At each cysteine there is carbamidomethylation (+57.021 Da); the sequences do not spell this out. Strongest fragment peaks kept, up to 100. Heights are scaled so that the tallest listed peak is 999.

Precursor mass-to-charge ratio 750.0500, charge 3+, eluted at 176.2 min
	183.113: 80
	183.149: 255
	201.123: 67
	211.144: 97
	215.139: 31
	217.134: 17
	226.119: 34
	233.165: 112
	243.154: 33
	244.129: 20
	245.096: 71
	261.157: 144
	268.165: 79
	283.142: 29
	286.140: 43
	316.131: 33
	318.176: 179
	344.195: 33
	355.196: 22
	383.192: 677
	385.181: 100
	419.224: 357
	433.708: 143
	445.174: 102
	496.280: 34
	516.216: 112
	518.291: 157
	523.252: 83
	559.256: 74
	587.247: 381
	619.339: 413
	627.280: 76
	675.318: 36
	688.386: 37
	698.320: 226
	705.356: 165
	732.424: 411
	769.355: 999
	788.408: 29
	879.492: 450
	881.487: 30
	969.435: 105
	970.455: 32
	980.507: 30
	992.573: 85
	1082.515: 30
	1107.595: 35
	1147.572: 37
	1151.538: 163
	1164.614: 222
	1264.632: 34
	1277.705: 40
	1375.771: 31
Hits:
1. VMPM(+15.99)EQAAPLGDIFITVTGNK, probability 65%
2. VM(+15.99)PMEQAAPLGDIFITVTGNK, probability 35%
The peaks do not settle the modification site.
Precursor neutral mass: 2247.128 Da
Fragment assignments, taking the likeliest candidate: 261.157 y2, 318.176 y3, 419.224 y4, 518.291 y5, 619.339 y6, 732.424 y7, 879.492 y8, 992.573 y9, 1107.595 y10, 1164.614 y11, 1277.705 y12, 244.129 y2-NH3, 268.165 internal-PLG, 286.140 internal-LGD, 383.192 internal-PLGD

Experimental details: The sample: organism: Trichodesmium; material: colonies of mixed morphology; setting: open ocean surface, subtropical Atlantic; extract: SDS protein extract, tryptic digest. Digestion protease: trypsin. Instrument for these spectra: Q Exactive HF.